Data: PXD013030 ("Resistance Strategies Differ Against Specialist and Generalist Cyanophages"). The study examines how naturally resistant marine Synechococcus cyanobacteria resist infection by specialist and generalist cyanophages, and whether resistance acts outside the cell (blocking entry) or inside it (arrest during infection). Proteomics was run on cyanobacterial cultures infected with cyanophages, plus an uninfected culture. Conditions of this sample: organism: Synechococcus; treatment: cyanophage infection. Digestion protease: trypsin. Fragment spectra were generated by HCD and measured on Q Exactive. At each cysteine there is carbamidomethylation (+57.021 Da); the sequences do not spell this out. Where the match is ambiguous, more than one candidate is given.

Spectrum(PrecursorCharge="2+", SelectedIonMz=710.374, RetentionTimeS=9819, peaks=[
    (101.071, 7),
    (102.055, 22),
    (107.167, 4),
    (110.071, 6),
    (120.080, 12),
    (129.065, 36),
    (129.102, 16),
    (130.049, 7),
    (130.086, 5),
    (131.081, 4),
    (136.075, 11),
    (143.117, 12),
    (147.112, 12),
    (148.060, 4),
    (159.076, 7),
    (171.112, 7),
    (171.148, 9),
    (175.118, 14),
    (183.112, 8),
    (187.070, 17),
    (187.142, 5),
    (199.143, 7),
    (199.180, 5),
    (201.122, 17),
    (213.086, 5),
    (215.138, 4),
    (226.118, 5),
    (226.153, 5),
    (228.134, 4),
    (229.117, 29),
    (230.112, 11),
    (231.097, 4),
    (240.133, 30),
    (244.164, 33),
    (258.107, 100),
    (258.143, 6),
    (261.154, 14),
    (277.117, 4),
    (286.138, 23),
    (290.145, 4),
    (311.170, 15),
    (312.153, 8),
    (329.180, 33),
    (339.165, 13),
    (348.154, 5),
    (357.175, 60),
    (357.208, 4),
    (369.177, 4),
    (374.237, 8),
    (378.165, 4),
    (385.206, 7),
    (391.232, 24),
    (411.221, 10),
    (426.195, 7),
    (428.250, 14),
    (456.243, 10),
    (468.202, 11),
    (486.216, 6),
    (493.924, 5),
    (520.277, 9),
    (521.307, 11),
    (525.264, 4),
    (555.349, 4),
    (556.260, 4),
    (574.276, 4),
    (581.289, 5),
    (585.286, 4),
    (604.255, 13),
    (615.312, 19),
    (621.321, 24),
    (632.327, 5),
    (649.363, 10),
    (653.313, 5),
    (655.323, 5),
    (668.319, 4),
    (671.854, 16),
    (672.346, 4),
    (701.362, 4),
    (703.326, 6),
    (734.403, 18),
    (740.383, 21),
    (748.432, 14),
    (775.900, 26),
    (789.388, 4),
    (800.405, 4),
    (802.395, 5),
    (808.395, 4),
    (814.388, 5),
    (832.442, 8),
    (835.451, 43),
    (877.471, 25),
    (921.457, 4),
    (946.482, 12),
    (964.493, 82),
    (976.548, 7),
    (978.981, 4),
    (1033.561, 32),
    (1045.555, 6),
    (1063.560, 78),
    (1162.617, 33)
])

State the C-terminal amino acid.
Lysine, symbol K.

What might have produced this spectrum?
AGEVVETITEFPK
P(correct): 99%

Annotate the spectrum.
a2 (101.071), E immonium (102.055), F immonium (120.080), b2 (129.065), y1-18 (129.102), y1-17 (130.086), y1 (147.112), int GE-28 (159.076), int VV-28 (171.148), int GE (187.070), int TI-28 (187.142), int VV (199.143), int EV-28 (201.122), int ET-18 (213.086), int TI (215.138), y2-18 (226.153), int EV (229.117), a3 (230.112), int ET (231.097), y2 (244.164), b3 (258.107), int EF (277.117), int GEV (286.138), a4 (329.180), b4-18 (339.165), b4 (357.175), int TEF (378.165), int GEVV (385.206), y3 (391.232), a5 (428.250), b5 (456.243), y4 (520.277), b6 (585.286), y5 (621.321), b7-18 (668.319), precursor-18(2+) (701.362), y6 (734.403), y7 (835.451), y8-18 (946.482), y8 (964.493), y9-18 (1045.555), y9 (1063.560)

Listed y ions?
y1, y2, y3, y4, y5, y6, y7, y8 and y9.

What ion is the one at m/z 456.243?
For m/z 456.243, the assignment is b5: the first 5 residues (AGEVV), charge 1+.

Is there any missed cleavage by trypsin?
None.